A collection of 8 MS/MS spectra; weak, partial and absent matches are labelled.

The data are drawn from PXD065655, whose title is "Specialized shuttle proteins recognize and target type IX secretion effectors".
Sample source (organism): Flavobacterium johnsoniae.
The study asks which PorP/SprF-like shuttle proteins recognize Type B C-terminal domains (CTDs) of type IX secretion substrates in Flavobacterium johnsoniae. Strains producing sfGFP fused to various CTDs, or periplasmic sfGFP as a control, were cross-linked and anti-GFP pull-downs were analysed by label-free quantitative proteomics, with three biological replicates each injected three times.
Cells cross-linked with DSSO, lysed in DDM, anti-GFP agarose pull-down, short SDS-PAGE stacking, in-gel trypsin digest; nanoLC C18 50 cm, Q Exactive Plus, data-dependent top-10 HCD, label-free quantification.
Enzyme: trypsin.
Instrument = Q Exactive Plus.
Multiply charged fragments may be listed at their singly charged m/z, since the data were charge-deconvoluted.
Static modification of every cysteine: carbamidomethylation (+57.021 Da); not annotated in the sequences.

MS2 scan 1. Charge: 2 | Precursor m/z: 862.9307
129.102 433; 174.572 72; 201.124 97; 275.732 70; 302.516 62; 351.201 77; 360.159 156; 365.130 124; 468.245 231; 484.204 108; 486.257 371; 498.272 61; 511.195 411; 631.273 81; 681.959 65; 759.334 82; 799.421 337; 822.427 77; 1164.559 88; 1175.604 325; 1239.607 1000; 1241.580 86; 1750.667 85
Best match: EVKEPGINVSYM(+15.99)NTK 60%
Annotation: {"y(6)": 759.334, "y(11)": 1239.607, "b(4)": 486.257, "y(1)-H2O": 129.102, "y(11)-CH4SO": 1175.604, "b(4)-H2O": 468.245, "a(2)": 201.124}

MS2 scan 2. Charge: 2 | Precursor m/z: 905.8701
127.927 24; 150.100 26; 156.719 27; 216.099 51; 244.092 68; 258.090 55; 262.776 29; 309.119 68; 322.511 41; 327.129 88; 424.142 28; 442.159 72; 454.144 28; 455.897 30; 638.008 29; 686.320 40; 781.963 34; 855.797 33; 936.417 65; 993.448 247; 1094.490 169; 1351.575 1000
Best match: ESQDPCTGSYYYNAR 90%
Modifications: only the fixed ones; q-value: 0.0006; Taxon: Flavobacterium johnsoniae
Annotation: {"y(5)": 686.320, "y(7)": 936.417, "y(8)": 993.448, "y(9)": 1094.490, "y(11)": 1351.575, "b(3)-H2O": 327.129, "b(4)-H2O": 442.159, "int. SQ": 216.099, "int. QD": 244.092, "int. PC": 258.090}

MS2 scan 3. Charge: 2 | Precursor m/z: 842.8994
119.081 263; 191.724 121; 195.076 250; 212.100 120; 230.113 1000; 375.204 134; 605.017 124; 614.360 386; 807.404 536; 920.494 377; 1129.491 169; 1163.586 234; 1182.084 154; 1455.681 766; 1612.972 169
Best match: TQYEDQITETSIEK 90%
Modifications: none; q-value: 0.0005; Taxon: Flavobacterium johnsoniae
Annotation: {"y(7)": 807.404, "y(8)": 920.494, "y(10)": 1163.586, "y(12)": 1455.681, "b(2)": 230.113, "b(2)-H2O": 212.100}

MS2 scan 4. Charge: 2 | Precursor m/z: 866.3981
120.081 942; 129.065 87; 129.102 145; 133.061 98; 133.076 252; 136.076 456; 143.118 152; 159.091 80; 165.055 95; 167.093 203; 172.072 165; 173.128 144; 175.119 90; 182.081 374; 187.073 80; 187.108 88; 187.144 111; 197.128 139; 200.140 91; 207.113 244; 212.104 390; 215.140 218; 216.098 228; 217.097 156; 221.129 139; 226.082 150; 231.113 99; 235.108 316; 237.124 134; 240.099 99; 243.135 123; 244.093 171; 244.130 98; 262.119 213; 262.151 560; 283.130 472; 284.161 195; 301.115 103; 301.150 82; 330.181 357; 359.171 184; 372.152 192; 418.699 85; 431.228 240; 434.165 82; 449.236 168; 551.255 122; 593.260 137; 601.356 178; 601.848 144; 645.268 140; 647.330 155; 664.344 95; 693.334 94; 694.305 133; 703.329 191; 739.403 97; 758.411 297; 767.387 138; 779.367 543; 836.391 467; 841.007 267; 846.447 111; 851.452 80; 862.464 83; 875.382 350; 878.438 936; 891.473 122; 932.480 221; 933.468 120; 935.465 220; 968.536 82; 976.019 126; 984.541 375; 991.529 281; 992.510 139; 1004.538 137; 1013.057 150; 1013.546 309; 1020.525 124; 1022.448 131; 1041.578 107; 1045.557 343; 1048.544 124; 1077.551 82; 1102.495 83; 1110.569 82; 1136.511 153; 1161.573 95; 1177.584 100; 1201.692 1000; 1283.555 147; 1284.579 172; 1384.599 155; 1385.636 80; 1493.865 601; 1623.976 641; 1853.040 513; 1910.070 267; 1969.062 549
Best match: FSLTFNFGDKYETY 99%
Modifications: none; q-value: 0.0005; Taxon: Flavobacterium johnsoniae
Annotation: {"y(1)": 182.081, "y(2)": 283.130, "y(5)": 703.329, "y(7)": 875.382, "y(8)": 1022.448, "y(10)": 1283.555, "y(11)": 1384.599, "b(2)": 235.108, "b(4)": 449.236, "b(2)-H2O": 217.097, "b(3)-H2O": 330.181, "b(4)-H2O": 431.228, "b(6)-NH3": 693.334, "a(2)": 207.113, "int. GDK": 301.150, "int. NFGD": 434.165, "Imm-F": 120.081, "Imm-Y": 136.076}

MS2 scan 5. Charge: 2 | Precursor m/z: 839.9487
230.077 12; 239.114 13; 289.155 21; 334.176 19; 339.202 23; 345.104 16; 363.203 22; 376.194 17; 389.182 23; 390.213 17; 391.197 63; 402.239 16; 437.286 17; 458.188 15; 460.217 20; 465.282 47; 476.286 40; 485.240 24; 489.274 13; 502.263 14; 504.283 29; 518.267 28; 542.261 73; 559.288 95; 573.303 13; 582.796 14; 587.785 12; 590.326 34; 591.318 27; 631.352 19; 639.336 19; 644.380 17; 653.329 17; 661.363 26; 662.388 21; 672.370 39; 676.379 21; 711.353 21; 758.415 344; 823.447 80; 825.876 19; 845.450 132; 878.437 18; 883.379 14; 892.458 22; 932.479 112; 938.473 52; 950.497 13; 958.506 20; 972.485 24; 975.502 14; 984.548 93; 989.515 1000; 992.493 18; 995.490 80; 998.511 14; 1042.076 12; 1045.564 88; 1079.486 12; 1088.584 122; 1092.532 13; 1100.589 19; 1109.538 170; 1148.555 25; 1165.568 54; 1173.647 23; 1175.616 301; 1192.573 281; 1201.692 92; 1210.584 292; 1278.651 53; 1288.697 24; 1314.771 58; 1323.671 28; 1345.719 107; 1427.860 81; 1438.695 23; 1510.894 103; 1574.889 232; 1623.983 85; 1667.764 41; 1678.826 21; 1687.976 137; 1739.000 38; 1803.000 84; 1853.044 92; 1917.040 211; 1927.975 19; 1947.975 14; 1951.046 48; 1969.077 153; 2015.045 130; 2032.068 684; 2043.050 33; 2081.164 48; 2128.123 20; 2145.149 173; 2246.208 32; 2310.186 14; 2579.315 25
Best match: GYIGLSVPNFIQTNR 99%
Modifications: none; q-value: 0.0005; Taxon: Flavobacterium johnsoniae
Annotation: {"y(3)": 390.213, "y(4)": 518.267, "y(5)": 631.352, "y(7)": 892.458, "y(8)": 989.515, "y(9)": 1088.584, "y(10)": 1175.616, "y(11)": 1288.697, "y(12)": 1345.719, "b(3)": 334.176, "b(4)": 391.197, "b(5)": 504.283, "b(6)": 591.318, "y(8)-NH3": 972.485, "b(6)-H2O": 573.303, "b(7)-H2O": 672.370, "a(4)": 363.203, "a(5)": 476.286}

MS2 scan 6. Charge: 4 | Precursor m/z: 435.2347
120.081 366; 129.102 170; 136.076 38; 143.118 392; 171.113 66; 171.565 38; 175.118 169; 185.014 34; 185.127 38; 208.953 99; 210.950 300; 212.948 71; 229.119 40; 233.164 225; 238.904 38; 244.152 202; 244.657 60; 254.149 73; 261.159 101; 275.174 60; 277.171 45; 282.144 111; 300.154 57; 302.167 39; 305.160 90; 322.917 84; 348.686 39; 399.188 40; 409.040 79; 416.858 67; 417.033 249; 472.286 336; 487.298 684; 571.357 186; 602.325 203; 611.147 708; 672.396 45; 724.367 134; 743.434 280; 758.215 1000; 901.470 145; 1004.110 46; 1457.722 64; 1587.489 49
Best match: GIFKDYIDALDPSKR 90%
Modifications: none; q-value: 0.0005; Taxon: Flavobacterium johnsoniae
Annotation: {"y(1)": 175.118, "y(4)": 487.298, "y(4)++": 244.152, "y(5)": 602.325, "y(8)": 901.470, "b(2)": 171.113, "b(6)": 724.367, "a(2)": 143.118, "int. IDA": 300.154, "Imm-F": 120.081, "Imm-Y": 136.076}

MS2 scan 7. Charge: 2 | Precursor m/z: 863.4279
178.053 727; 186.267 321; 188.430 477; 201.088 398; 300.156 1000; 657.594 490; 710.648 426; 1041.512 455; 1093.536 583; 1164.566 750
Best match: EAVYVAENASLEM(+15.99)KR 90%
Modifications: oxidation on M13; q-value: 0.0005
Annotation: {"y(9)": 1093.536, "y(10)": 1164.566, "b(2)": 201.088, "b(3)": 300.156}

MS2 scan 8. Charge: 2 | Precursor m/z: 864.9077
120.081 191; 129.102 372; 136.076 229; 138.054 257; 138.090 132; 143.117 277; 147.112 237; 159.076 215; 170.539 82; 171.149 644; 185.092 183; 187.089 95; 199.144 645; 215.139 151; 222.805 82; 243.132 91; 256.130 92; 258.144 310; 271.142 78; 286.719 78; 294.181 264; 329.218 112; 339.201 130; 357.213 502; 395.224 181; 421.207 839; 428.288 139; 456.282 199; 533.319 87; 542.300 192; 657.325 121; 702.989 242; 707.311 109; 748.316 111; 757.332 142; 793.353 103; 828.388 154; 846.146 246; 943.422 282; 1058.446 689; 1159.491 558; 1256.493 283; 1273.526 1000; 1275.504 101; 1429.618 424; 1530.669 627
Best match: VVTGVNTDDNGDFTFK 99%
Modifications: none; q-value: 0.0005; Taxon: Flavobacterium johnsoniae
Annotation: {"y(1)": 147.112, "y(2)": 294.181, "y(3)": 395.224, "y(4)": 542.300, "y(5)": 657.325, "y(7)": 828.388, "y(8)": 943.422, "y(9)": 1058.446, "y(10)": 1159.491, "y(11)": 1273.526, "y(13)": 1429.618, "y(14)": 1530.669, "b(2)": 199.144, "b(4)": 357.213, "b(5)": 456.282, "y(1)-H2O": 129.102, "y(11)-NH3": 1256.493, "y(14)-NH3++": 757.332, "b(4)-H2O": 339.201, "a(2)": 171.149, "a(4)": 329.218, "a(5)": 428.288, "int. TG": 159.076, "int. VTG": 258.144, "int. GVN": 271.142, "Imm-F": 120.081}